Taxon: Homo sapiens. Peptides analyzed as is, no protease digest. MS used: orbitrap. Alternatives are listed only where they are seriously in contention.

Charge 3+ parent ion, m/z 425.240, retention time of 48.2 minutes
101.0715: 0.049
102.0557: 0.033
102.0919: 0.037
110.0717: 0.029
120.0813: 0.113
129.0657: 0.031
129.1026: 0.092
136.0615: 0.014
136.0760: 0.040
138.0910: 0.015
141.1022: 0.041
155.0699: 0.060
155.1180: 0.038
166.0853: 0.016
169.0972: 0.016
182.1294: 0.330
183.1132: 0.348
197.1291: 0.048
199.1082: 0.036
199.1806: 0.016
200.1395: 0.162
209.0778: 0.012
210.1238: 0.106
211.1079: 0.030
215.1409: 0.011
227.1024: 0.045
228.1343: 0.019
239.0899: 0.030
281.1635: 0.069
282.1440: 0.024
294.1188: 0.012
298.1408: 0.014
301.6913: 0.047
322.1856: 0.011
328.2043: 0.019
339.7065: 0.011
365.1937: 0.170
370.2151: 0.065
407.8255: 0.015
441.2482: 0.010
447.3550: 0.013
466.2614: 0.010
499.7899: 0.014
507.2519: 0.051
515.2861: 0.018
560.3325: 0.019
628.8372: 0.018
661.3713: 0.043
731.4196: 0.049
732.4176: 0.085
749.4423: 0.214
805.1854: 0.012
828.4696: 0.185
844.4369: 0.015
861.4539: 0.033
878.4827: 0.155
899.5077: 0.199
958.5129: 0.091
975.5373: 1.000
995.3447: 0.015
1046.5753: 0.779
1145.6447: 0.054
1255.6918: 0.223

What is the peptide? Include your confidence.
QVAPEATVRRF (prob. 99%)

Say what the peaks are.
* 101.0715 = a1
* 102.0557 = imm E
* 120.0813 = imm F
* 141.1022 = AP-CO internal
* 166.0853 = y1
* 169.0972 = AP internal
* 199.1082 = PE-CO internal
* 200.1395 = a2
* 210.1238 = b2-H2O
* 211.1079 = b2-NH3
* 227.1024 = PE internal
* 228.1343 = b2
* 281.1635 = b3-H2O
* 282.1440 = b3-NH3
* 298.1408 = APE internal
* 322.1856 = y2
* 339.7065 = y5++
* 507.2519 = b5-H2O
* 560.3325 = y4-NH3
* 732.4176 = y6-NH3
* 749.4423 = y6
* 861.4539 = y7-NH3
* 878.4827 = y7
* 958.5129 = y8-NH3
* 975.5373 = y8
* 1046.5753 = y9
* 1145.6447 = y10

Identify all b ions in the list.
b2.

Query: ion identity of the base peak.
The annotation at m/z 975.5373 is y8, which stands for the last 8 residues (PEATVRRF), charge 1+.